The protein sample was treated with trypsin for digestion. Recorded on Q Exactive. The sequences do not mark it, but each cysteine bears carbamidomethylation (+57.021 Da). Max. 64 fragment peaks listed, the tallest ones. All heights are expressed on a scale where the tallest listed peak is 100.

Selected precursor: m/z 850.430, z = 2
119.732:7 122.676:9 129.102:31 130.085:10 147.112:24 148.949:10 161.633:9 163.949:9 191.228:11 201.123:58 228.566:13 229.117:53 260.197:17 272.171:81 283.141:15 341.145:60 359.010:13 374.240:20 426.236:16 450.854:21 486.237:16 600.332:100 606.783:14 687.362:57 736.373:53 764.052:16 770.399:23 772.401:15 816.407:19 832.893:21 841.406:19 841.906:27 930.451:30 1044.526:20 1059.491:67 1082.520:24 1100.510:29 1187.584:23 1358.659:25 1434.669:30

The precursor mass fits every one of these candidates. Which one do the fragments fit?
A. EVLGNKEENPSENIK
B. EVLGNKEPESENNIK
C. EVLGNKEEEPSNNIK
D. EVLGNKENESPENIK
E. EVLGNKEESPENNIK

Final answer: D, EVLGNKENESPENIK.

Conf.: 99%
Fragment annotation: 147.112 (y1+) | 260.197 (y2+) | 374.240 (y3+) | 600.332 (y5+) | 687.362 (y6+) | 816.407 (y7+) | 930.451 (y8+) | 1059.491 (y9+) | 1187.584 (y10+) | 1358.659 (y12+) | 736.373 (y13++) | 229.117 (b2+) | 770.399 (b7+) | 1100.510 (b10+) | 129.102 (y1-H2O+) | 130.085 (y1-NH3+) | 1082.520 (b10-H2O+) | 201.123 (a2+) | 841.906 (precursor-NH3++) | 341.145 (PEN internal)